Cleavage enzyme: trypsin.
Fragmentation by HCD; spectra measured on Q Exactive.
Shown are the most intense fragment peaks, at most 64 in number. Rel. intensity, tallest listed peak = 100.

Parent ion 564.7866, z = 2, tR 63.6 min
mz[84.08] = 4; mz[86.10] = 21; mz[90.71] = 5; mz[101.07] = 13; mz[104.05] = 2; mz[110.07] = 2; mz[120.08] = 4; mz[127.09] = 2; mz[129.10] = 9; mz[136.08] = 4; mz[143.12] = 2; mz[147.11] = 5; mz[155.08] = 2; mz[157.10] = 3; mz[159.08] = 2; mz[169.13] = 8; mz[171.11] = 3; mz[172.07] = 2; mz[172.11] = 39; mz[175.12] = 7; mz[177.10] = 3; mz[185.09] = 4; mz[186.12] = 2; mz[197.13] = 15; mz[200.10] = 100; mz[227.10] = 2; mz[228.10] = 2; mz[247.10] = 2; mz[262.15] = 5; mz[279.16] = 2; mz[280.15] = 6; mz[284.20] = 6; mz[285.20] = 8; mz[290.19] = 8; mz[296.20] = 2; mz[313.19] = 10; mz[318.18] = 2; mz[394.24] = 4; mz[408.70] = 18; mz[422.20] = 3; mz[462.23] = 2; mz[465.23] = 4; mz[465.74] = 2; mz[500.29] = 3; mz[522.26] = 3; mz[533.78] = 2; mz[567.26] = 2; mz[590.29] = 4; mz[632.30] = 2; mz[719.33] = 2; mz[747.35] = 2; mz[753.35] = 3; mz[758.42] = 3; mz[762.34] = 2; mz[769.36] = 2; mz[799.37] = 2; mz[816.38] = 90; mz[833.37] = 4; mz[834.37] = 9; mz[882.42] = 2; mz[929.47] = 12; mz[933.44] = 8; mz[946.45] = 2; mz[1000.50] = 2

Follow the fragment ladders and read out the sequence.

Since the precursor at m/z 564.7866 has charge 2+, its neutral mass is 1127.559 Da.

The y series goes from the C-terminus, and its starting value is water plus a proton (19.018):
y1 175.12: +156.10 = R
y2 262.15: +87.03 = S
y4 462.23: +200.08 = possibly A + E (order not shown)
y5 590.29: +128.06 = Q
y6 719.33: +129.04 = E
y7 816.38: +97.05 = P
y8 929.47: +113.09 = L/I
y9 1000.50: +71.03 = A
Last y ion to whole peptide (MH+): 128.07 = A with the terminal +57.02

b ladder, read from the N-terminal end, beginning with a proton (1.007):
b2 200.10: +199.09 = possibly A + Q (order not shown)
b3 313.19: +113.09 = L/I

From these steps alone: [Carbamidomethyl]-AALPEQ[200.08]SR. Any L could be I.

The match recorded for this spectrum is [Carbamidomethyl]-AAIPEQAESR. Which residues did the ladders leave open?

AE weighs 200.080, for the gap of 200.08.
Total: 1127.557 Da calculated, 1127.559 Da from the precursor.

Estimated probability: 0.85
Identified fragments:
200.10,b2
816.38,y7
172.11,a2
86.10,immonium L/I
408.70,y7 2+
101.07,a1
929.47,y8
313.19,b3
175.12,y1
262.15,y2
590.29,y5
719.33,y6
799.37,y7-NH3
227.10,int PE
462.23,y4
1000.50,y9